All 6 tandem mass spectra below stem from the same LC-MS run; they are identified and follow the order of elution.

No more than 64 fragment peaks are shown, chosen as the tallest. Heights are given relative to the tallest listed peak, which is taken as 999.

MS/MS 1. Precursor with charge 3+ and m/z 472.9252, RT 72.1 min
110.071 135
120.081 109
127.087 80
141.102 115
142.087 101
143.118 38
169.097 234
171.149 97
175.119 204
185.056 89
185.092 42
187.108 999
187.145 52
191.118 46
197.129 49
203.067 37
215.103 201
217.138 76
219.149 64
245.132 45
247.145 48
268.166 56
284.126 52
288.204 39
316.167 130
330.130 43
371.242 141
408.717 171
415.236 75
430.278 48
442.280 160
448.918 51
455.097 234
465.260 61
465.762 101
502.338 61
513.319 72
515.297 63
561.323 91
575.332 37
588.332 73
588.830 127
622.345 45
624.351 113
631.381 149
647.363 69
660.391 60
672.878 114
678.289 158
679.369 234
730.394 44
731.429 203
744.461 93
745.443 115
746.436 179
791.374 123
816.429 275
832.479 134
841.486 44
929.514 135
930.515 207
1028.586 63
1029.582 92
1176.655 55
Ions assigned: imm. F 120.08, y1 175.12, y2 288.20, y4 442.28, y5 513.32, b6 678.29, b7 791.37
Candidate sequences:
1. FRGDSDLLAPGLR | 90%
Formula: C62H101N19O19 | Mass error: +1.2 ppm | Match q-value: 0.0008
Likely interfering peptide: DVVDDPAFVLHGNHPVR (4+), giving b2 215.10, y3 371.24, y5 622.35, y6 679.37, y7 816.43, y8 929.51, y9 1028.59

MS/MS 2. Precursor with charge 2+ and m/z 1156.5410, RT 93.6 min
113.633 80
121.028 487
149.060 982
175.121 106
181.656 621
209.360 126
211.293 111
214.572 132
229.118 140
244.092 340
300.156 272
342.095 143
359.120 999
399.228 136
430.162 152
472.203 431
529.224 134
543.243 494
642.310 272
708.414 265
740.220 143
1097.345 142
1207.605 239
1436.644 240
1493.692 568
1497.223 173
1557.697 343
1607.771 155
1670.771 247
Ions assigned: y1 175.12, internal DI 229.12, b2 244.09, internal DIA 300.16, b3-17 342.10, b3 359.12, internal DIAV 399.23, b4 472.20, b5 543.24, b6 642.31, y6 708.41, y11-64 1207.61, y15-64 1493.69, y15 1557.70, y16 1670.77
Candidate sequences:
1. DQDIAVIGGGDSAM[Oxidation]EEATFLTR | 90%
Formula: C96H154N26O38S | Mass error: +1.6 ppm | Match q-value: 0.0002

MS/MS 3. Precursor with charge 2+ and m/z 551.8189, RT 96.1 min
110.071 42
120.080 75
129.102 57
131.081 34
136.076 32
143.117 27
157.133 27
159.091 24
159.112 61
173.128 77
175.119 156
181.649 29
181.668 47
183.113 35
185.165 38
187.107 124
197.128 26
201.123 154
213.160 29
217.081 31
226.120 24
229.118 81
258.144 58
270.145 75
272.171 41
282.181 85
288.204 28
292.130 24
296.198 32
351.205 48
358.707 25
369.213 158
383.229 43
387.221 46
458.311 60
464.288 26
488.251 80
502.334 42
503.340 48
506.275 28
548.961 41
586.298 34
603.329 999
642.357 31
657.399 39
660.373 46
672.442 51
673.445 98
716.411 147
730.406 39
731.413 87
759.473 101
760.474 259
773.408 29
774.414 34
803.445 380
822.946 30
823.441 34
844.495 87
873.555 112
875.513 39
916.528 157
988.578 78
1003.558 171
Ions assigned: a2 159.11, internal SL-28 173.13, y1 175.12, internal SL-18 183.11, b2 187.11, internal SL 201.12, b3-18 282.18, y2 288.20, y6(2+) 358.71, b4-18 369.21, b4 387.22, y4 506.28, y5-17 586.30, y5 603.33, y6 716.41, y7 803.45, y8 916.53, y9 1003.56
Candidate sequences:
1. VSLSIPSMLR | 99%
Formula: C48H87N13O14S | Mass error: +1.5 ppm | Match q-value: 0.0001

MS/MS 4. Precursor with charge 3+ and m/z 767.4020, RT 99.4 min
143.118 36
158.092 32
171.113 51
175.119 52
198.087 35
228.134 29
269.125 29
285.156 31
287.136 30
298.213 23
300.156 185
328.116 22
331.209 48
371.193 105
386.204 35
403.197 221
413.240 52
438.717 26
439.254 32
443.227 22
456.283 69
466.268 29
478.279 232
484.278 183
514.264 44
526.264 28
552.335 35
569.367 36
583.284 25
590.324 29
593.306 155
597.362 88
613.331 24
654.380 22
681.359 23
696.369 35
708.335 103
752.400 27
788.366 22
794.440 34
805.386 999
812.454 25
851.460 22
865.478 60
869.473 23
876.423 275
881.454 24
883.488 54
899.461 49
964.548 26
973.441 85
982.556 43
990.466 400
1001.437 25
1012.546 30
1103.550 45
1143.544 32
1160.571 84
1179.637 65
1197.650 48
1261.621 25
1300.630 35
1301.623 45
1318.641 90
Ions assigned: a2 143.12, y1-17 158.09, b2 171.11, y1 175.12, internal LN 228.13, internal GLN 285.16, internal GGTA 287.14, internal LAI 298.21, b3 300.16, internal PDD 328.12, y3 331.21, internal GELA 371.19, internal TGLN 386.20, y7(2+) 403.20, b4 413.24, y8(2+) 438.72, a5 456.28, b5-18 466.27, y4 478.28, b5 484.28, a6 569.37, y5 593.31, b6 597.36, b7 654.38, y6 708.34, y7-17 788.37, b9-18 794.44, y7 805.39, b9 812.45, b10-18 865.48, y8 876.42, b10 883.49, b11-18 964.55, y9-17 973.44, b11 982.56, y9 990.47, y10 1103.55, y11-17 1143.54, y11 1160.57, b14-18 1179.64, b14 1197.65, y12 1261.62, y13-18 1300.63, y13-17 1301.62, y13 1318.64
Candidate sequences:
1. LGELAIGGTAVGTGLNAPDDFGVR | 99%
Formula: C100H162N28O34 | Mass error: +1.5 ppm | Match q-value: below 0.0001

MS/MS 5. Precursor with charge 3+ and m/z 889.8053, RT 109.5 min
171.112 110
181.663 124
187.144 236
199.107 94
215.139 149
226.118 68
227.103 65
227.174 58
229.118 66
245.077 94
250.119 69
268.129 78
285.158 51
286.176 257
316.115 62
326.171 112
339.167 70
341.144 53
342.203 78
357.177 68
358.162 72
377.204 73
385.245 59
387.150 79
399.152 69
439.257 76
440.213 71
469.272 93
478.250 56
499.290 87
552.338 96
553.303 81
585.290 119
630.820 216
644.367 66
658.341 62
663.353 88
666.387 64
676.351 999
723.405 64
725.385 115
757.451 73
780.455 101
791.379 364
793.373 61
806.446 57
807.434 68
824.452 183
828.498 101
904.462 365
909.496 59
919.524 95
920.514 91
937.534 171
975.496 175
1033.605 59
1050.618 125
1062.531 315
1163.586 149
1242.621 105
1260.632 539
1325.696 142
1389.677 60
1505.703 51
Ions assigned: internal AV 171.11, a2 187.14, internal PT 199.11, b2 215.14, internal PE 227.10, internal LL 227.17, internal EV 229.12, internal DE 245.08, internal AVN 285.16, b3 286.18, internal PEV 326.17, internal NPE 341.14, internal EVL 342.20, internal PTSA 357.18, internal LDE 358.16, y3 377.20, b4 385.25, internal PEVL 439.26, internal VNPE 440.21, y4 478.25, b5 499.29, internal PEVLL 552.34, internal PTSALD 585.29, y12(2+) 630.82, y6-18 658.34, y6 676.35, b7 725.39, y7 791.38, b8-18 806.45, b8 824.45, y8 904.46, b9-18 919.52, b9-17 920.51, b9 937.53, y9 975.50, b10 1050.62, y10 1062.53, y11 1163.59, y12-18 1242.62, y12 1260.63, y13 1389.68
Candidate sequences:
1. TLAVNPEVLLLDEPTSALDPTTTEK | 99%
Formula: C117H195N27O43 | Mass error: +1.4 ppm | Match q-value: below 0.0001

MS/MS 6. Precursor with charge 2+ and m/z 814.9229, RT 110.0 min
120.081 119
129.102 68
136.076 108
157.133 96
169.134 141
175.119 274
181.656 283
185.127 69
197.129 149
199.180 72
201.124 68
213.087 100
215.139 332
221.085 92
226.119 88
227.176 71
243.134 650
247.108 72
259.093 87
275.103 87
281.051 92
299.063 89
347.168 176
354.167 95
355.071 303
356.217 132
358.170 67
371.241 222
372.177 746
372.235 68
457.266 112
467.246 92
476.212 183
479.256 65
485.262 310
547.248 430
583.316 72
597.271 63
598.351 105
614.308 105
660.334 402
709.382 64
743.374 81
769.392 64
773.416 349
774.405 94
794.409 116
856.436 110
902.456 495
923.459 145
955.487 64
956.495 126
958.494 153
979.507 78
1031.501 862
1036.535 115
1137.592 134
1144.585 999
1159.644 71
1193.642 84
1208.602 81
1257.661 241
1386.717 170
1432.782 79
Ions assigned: internal LA-28 157.13, y1 175.12, internal LA 185.13, internal IL-28 199.18, a2 215.14, internal IL 227.18, b2 243.13, internal EE 259.09, y3 347.17, b3-18 354.17, internal EIL 356.22, b3 372.18, a4 457.27, b4-18 467.25, y4 476.21, b4 485.26, y5 547.25, b5 598.35, y6 660.33, b6-18 709.38, y7 773.42, b7 856.44, y8 902.46, y9 1031.50, y10 1144.59, y11 1257.66, y12 1386.72
Candidate sequences:
1. LEEILEEILAEGDR | 99%
Formula: C70H117N17O27 | Mass error: +0.5 ppm | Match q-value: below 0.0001

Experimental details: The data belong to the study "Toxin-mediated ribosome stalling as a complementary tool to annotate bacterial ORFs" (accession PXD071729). Species: Mycobacterium tuberculosis H37Rv. Peptides were produced with trypsin as the protease. The experiment used Orbitrap Eclipse as its mass spectrometer.